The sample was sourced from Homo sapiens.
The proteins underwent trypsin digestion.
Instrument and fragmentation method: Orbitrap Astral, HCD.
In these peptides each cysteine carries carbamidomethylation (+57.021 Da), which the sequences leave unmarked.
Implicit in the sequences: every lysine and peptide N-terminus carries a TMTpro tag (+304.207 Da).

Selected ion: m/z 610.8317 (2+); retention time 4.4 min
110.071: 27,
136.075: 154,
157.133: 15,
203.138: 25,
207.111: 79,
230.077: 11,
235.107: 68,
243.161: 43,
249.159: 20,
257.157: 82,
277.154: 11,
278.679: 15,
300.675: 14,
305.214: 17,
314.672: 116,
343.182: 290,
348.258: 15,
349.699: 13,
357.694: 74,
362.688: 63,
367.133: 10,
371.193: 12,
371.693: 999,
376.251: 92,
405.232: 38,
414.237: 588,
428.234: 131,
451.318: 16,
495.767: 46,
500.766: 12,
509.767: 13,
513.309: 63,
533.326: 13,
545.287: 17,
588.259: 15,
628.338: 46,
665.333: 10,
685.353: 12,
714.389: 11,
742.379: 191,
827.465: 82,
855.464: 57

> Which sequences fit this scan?
AHDGGIYAI
Estimated probability: 99%

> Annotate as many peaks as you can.
203.138 = y2 | 376.251 = b1 | 513.309 = b2 | 628.338 = b3 | 685.353 = b4 | 343.182 = b4^2+ | 742.379 = b5 | 371.693 = b5^2+ | 855.464 = b6 | 428.234 = b6^2+ | 509.767 = b7^2+ | 545.287 = b8^2+ | 362.688 = b5-H2O^2+ | 500.766 = b7-H2O^2+ | 348.258 = a1 | 827.465 = a6 | 207.111 = int. YA-CO | 230.077 = int. DGG | 235.107 = int. YA | 249.159 = int. IY-CO | 277.154 = int. IY | 367.133 = int. HDGG | 110.071 = imm(H) | 136.075 = imm(Y) | 305.214 = tag ion

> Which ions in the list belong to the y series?
y2.

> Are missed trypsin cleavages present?
No missed sites.

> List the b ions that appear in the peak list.
b1, b2, b3, b4, b5, b6, b7 and b8.